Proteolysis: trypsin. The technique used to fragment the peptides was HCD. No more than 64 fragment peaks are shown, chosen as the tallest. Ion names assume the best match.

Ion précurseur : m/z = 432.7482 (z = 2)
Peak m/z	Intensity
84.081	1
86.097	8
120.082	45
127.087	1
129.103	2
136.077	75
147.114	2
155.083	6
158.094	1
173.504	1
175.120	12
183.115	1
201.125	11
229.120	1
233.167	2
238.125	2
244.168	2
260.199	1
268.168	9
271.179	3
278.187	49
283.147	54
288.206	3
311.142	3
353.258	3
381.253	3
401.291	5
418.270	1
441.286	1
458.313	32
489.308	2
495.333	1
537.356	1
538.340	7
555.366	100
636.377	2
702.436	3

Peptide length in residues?
A total of 8 residues.

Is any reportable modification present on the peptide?
None.

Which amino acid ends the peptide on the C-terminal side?
K (lysine).

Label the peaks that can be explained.
147.114 → y1
260.199 → y2
418.270 → y4
489.308 → y5
636.377 → y6
229.120 → b2
129.103 → y1-18
201.125 → a2
84.081 → immonium K-17
86.097 → immonium L/I
120.082 → immonium F

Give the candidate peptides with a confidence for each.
{"DLFASALK": "high"}

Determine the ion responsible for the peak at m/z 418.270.
m/z 418.270 is labelled y4, which refers to the last 4 residues (SALK), charge 1+.

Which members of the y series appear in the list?
y1, y2, y4, y5 and y6.

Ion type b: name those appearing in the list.
b2.